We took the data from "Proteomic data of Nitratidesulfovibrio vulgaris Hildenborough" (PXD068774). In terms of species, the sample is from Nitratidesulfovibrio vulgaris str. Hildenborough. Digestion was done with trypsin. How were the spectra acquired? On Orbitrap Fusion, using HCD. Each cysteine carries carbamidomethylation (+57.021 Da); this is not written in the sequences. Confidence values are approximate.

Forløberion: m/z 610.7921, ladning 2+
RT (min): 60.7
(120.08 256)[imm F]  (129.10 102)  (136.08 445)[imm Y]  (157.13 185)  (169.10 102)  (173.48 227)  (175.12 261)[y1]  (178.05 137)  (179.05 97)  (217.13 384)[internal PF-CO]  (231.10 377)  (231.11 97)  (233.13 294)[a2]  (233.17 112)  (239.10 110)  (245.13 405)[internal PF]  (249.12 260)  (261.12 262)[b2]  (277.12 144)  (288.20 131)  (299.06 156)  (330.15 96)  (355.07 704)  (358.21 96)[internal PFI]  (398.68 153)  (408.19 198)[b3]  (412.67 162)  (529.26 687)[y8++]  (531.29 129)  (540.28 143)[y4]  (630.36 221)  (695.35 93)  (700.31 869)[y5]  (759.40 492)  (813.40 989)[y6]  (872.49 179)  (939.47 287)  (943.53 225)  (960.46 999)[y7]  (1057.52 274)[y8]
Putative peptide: YPFICTTYR (confidence 99%)
Mods: only the fixed ones
Calculated mass: 1219.5696 Da
Share of listed intensity explained: 57%
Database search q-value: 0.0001
Protein: Formate dehydrogenase, alpha subunit, selenocysteine-containing (fdnG-2, Q728X0)
Position in protein: 874-882
Precursor neutral mass: 1219.570 Da
Order not fixed by the main ion series: T6-Y8
Likely also present: EFAIEVNEIR (2+), giving 277.12 = b2; 288.20 = y2; 531.29 = y4; 630.36 = y5; 759.40 = y6; 872.49 = y7; 943.53 = y8